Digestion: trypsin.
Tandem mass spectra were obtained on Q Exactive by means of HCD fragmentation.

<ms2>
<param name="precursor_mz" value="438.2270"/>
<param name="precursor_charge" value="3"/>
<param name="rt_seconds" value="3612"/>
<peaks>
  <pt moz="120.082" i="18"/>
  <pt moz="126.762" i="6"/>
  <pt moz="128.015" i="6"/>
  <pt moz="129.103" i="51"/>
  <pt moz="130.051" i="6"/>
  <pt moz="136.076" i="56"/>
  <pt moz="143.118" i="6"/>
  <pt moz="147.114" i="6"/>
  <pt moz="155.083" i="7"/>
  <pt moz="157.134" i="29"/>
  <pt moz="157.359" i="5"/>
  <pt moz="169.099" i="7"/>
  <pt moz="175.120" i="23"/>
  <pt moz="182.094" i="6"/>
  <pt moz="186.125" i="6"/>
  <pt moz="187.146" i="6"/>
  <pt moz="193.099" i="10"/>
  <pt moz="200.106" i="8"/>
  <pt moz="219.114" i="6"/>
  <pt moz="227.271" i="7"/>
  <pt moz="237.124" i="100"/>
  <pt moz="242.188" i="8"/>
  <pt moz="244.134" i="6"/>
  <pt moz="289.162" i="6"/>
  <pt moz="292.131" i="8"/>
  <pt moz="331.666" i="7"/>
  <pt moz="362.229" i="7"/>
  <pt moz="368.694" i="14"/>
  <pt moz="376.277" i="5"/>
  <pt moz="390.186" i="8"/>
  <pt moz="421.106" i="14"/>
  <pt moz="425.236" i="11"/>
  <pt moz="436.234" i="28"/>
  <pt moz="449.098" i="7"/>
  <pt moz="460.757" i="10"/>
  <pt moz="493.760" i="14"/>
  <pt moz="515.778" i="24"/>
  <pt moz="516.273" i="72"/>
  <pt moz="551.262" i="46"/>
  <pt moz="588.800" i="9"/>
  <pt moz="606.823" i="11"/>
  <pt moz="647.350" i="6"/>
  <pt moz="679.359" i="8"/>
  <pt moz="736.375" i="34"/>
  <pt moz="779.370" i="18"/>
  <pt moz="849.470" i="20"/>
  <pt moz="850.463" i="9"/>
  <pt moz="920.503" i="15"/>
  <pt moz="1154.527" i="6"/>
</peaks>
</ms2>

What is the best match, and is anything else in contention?
  TYQAIK(+57.02)DFNR (prob. 0.90)

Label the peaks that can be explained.
y1+ (175.120) | y2+ (289.162) | y3+ (436.234) | y4+ (551.262) | y5+ (736.375) | y5++ (368.694) | y6+ (849.470) | y6++ (425.236) | y7+ (920.503) | y7++ (460.757) | y8-H2O++ (515.778) | y8-NH3++ (516.273) | a2+ (237.124) | QA internal (200.106) | YQ internal (292.131) | imm(F) (120.082) | imm(Y) (136.076)

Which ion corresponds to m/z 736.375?
m/z 736.375 is identified as y5+, representing the last 5 residues (KDFNR), charge 1+.

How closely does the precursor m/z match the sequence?
+1.5 ppm, based on a calculated m/z of 438.2263.

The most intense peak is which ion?
Assignment for m/z 237.124: a2+, i.e. the first 2 residues (TY), charge 1+, minus CO.